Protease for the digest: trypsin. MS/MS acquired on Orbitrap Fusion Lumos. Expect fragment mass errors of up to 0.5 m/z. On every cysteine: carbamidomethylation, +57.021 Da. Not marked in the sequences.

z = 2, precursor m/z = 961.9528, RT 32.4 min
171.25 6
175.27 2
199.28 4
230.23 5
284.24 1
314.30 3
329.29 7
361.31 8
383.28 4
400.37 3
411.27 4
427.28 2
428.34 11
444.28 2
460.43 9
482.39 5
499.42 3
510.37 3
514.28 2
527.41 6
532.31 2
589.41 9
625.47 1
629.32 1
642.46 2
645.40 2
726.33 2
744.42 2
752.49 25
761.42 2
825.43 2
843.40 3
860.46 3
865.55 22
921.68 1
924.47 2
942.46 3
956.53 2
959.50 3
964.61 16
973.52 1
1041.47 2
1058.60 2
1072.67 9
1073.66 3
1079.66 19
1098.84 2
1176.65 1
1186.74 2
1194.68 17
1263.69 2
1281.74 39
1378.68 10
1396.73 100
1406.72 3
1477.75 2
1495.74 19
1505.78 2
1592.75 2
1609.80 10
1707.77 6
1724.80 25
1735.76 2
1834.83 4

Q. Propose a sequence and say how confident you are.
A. VVDNVDSDDVIYEVGER
Reliability: firm
Other contenders: n/a

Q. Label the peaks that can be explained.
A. 171.25: a_2 | 175.27: y_1 | 199.28: b_2 | 314.30: b_3 | 361.31: y_3 | 400.37: a_4 | 411.27: b_4-17 | 428.34: b_4 | 460.43: y_4 | 499.42: a_5 | 510.37: b_5-17 | 527.41: b_5 | 589.41: y_5 | 625.47: b_6-17 | 642.46: b_6 | 752.49: y_6 | 865.55: y_7 | 942.46: b_9-17 | 959.50: b_9 | 964.61: y_8 | 1058.60: b_10 | 1079.66: y_9 | 1176.65: y_10-18 | 1194.68: y_10 | 1263.69: y_11-18 | 1281.74: y_11 | 1378.68: y_12-18 | 1396.73: y_12 | 1477.75: y_13-18 | 1495.74: y_13 | 1592.75: y_14-17 | 1609.80: y_14 | 1707.77: y_15-17 | 1724.80: y_15

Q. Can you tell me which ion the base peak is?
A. The ion y_12 gives the peak at m/z 1396.73; it corresponds to the last 12 residues (DSDDVIYEVGER), charge 1+.

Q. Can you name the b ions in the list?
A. b2, b3, b4, b5, b6, b9 and b10.

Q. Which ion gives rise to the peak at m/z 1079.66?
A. The identity of the m/z 1079.66 peak is y_9: the last 9 residues (DVIYEVGER), charge 1+.

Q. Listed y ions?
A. y1, y3, y4, y5, y6, y7, y8, y9, y10, y11, y12, y13, y14 and y15.